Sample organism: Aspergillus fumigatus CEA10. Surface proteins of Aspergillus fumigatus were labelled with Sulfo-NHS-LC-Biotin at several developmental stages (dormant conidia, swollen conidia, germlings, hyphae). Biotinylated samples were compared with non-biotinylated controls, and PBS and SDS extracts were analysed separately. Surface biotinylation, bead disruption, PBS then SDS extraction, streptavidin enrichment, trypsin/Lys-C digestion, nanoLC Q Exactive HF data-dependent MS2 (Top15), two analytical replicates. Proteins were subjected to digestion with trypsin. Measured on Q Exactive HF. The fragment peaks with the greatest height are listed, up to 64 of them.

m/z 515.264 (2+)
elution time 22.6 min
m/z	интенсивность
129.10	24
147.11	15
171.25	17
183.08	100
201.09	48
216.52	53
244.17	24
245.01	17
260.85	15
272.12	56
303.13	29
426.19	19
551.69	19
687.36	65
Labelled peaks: 183.08 is b2-H2O; 687.36 is y7; 272.12 is b3; 201.09 is b2; 129.10 is y1-H2O; 244.17 is y2; 147.11 is y1
Interpretation: [+42.0106]-SAAAPTTGSPK
ID confidence: 99%
PTMs: acetylation on the N-terminus
Chemical formula: C43H72N12O17
Calculated mass: 1028.5138 Da
Explained intensity: 66%
Backbone bonds with an ion: 5 of 10
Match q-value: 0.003
From protein: Mitochondrial phosphate carrier protein (Mir1) (KXV57_002970, A0A229Y426)
Residues: 2-12
Measured neutral mass: 1028.513 Da